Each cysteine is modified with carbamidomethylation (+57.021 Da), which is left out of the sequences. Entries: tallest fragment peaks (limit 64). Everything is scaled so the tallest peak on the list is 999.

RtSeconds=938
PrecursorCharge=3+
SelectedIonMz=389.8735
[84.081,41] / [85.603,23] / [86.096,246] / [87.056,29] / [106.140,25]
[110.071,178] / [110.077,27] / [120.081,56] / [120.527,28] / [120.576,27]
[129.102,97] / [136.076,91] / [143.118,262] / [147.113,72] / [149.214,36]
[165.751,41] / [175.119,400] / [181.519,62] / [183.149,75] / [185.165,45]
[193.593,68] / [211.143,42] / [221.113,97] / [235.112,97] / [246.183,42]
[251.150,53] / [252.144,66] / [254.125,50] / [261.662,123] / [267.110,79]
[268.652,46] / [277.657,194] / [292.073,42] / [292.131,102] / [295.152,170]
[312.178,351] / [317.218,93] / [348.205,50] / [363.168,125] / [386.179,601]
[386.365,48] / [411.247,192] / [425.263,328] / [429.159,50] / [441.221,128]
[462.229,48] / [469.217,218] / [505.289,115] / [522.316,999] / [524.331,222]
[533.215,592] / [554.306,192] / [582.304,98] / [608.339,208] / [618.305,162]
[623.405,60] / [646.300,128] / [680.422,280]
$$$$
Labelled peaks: y4+ 522.316; b3+ 386.179; b4+ 533.215; y1+ 175.119; y2+ 312.178; y3+ 425.263; imm(L/I) 86.096; b4-CH4SO+ 469.217; imm(H) 110.071; y2-NH3+ 295.152; a5+ 618.305; b5+ 646.300; y4++ 261.662; y4-NH3+ 505.289; b5-CH4SO+ 582.304; b4++ 267.110; int(LP-CO) 183.149; b3++ 193.593; int(LH) 251.150; b2-NH3+ 254.125; int(PLH) 348.205; int(LP) 211.143; a1+ 87.056
Top candidate: NRDM(ox)LPLHR - very high
Calculated mass: 1166.5979 Da; Intensity explained: 61%; Backbone bonds with an ion: 6 of 8; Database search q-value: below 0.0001; From protein: Rhoptry neck protein 2 (RON2, B6KV60); Residues: 480-488; Precursor neutral mass: 1166.599 Da; Residues whose order the peaks leave open: N1-D3

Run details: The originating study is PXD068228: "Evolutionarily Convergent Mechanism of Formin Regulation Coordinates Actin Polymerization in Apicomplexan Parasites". Origin (species): Toxoplasma gondii ME49. Sample details: strain: ME49; extract: in-gel tryptic digest. Proteins were cut into peptides with trypsin. Recorded on Orbitrap Eclipse.